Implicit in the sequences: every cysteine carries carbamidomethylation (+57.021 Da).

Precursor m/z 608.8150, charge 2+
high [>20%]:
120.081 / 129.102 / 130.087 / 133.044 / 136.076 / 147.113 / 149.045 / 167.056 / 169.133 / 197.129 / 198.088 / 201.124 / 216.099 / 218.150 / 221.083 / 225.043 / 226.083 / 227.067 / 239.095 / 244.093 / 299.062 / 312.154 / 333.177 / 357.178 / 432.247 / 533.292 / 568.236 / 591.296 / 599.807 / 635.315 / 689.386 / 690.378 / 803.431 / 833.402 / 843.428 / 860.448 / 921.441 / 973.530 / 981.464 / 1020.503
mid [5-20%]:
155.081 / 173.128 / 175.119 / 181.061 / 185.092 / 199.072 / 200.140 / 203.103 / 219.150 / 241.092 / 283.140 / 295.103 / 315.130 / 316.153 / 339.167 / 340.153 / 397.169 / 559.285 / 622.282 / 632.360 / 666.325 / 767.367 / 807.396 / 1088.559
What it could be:
1) QDIGNGVTVDAK | near certain, 99%
PTMs: none | Chemical formula: C50H85N15O20 | Precursor error: +4.9 ppm
Matched peaks:
- y1, 147.113
- y2, 218.150
- y3, 333.177
- y4, 432.247
- y5, 533.292
- y6, 632.360
- y7, 689.386
- y8, 803.431
- y9, 860.448
- y10, 973.530
- y11, 1088.559
- b2, 244.093
- b3, 357.178
- y1-H2O, 129.102
- y1-NH3, 130.087
- y2-H2O, 200.140
- y2-NH3, 201.124
- y3-NH3, 316.153
- y9-NH3, 843.428
- b2-H2O, 226.083
- b2-NH3, 227.067
- b3-H2O, 339.167
- b3-NH3, 340.153
- b4-NH3, 397.169
- b6-NH3, 568.236
- b7-H2O, 666.325
- b8-H2O, 767.367
- b10-H2O, 981.464
- a2, 216.099
- precursor-H2O²⁺, 599.807

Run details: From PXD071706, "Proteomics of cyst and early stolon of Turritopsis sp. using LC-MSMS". Conditions of this sample: organism: Turritopsis sp; material: early stolon; treatment: mechanical injury. Proteins were cut into peptides with trypsin. Measured on LTQ Orbitrap (HCD).